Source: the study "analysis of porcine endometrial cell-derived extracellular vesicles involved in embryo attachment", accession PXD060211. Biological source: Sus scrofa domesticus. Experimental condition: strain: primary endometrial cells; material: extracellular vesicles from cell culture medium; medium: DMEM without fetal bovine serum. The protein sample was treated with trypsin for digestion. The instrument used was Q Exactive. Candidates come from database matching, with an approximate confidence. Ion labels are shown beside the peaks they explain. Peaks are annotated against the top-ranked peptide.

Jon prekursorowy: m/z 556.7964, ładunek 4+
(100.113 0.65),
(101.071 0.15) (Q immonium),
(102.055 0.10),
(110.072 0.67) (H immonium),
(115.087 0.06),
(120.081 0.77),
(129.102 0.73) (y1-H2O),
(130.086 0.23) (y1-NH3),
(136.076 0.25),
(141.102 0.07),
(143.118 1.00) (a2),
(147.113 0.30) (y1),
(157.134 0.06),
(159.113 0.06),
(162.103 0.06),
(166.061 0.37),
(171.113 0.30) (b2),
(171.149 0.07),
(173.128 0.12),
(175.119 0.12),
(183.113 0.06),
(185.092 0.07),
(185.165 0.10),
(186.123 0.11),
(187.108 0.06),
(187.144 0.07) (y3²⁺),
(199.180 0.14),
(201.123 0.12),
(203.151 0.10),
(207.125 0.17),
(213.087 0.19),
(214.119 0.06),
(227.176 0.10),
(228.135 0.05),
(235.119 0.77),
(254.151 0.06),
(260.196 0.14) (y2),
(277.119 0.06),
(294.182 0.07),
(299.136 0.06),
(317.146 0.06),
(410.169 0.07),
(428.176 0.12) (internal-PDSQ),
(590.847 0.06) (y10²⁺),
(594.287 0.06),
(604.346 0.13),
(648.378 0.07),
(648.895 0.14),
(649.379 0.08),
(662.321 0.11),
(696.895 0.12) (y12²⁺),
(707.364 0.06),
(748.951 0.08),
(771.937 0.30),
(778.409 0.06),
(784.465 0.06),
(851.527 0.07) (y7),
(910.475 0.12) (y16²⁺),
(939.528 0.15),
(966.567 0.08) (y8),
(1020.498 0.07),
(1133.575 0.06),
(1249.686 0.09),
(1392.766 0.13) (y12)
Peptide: AVPHPDSQPDTIDHDLLLLK 0.90
Mods: none
Error: +1.3 ppm
Intensity explained: 39%
Protein match: Complement factor D (CFD, P51779)
Location: 101-120